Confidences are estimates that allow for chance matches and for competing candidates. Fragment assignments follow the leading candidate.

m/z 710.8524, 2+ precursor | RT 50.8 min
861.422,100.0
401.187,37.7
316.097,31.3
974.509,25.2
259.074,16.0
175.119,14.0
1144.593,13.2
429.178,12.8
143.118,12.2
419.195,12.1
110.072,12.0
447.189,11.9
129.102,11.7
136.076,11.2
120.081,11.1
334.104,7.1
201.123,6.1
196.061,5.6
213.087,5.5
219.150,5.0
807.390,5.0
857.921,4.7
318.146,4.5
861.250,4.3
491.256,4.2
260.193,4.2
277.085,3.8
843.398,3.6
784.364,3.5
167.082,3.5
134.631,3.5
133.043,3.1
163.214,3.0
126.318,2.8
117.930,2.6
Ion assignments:
y1+: 175.119
y5+: 491.256
y8+: 861.422
y9+: 974.509
y11+: 1144.593
b2+: 277.085
b3+: 334.104
b4+: 447.189
y8-H2O+: 843.398
b2-CH4SO+: 213.087
b2-H2O+: 259.074
b3-H2O+: 316.097
b4-H2O+: 429.178
a4+: 419.195
int. M(+15.99)GI: 318.146
Proposed sequence: EM(+15.99)GIIPSWGGTTR (confidence 90%)
Elemental formula: C61H97N17O20S | Monoisotopic mass: 1419.6816 Da | Share of listed intensity explained: 63% | Cleavages seen: 6 of 12 | Order not shown by the fragments: E1-M2, P6-W8, G9-T12

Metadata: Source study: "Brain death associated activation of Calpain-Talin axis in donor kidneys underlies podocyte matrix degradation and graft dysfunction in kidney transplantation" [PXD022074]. Sample: Homo sapiens. The enzyme used for digestion was trypsin. What were the spectra measured on? Q Exactive HF.